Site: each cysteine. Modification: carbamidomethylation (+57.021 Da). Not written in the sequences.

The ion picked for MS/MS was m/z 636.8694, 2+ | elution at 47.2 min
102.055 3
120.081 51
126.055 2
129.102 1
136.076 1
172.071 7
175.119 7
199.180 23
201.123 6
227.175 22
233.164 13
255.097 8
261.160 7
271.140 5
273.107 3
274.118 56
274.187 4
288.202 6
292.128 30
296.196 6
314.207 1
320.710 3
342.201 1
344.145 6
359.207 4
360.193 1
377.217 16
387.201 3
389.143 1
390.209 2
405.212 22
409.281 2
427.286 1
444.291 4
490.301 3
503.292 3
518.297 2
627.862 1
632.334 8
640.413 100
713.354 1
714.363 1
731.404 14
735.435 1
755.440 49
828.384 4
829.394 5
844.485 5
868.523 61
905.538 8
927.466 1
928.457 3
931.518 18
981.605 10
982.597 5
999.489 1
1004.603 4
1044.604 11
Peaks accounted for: 175.119 [y1], 274.187 [y2], 444.291 [y4], 640.413 [y6], 320.710 [y6^2], 755.440 [y7], 868.523 [y8], 981.605 [y9], 292.128 [b3], 405.212 [b4], 518.297 [b5], 274.118 [b3-18], 387.201 [b4-18], 377.217 [a4], 490.301 [a5], 627.862 [prec-18^2], 199.180 [int II-28], 227.175 [int II], 233.164 [int FI-28], 261.160 [int FI], 342.201 [int IID], 120.081 [immonium F]
Interpretation: GSFIIDPVGIVR
Est. probability: 0.99
Molecular formula: C59H97N15O16
Calculated mass: 1271.7238 Da
Precursor error: +0.4 ppm
Intensity explained: 75%
Cleavages seen: 7 of 11
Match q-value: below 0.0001
Organism: Nezara viridula
Stretches of unproven order: G1-F3, P7-V8, G9-I10

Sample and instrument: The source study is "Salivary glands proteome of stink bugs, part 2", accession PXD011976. The sample material stems from Nezara viridula. Salivary gland proteomes of two phytophagous stink bugs, the invasive brown marmorated stink bug and the native southern green stink bug, were characterised by LC-MS/MS to compare salivary protein functions relevant to plant-insect interactions. This part of the dataset holds the southern green stink bug sample. Recorded for this sample: material: salivary glands; sex and stage: mature female; extract: soluble protein extract, trypsin digest. The enzyme used for digestion was trypsin. MS/MS acquired on Q Exactive Plus.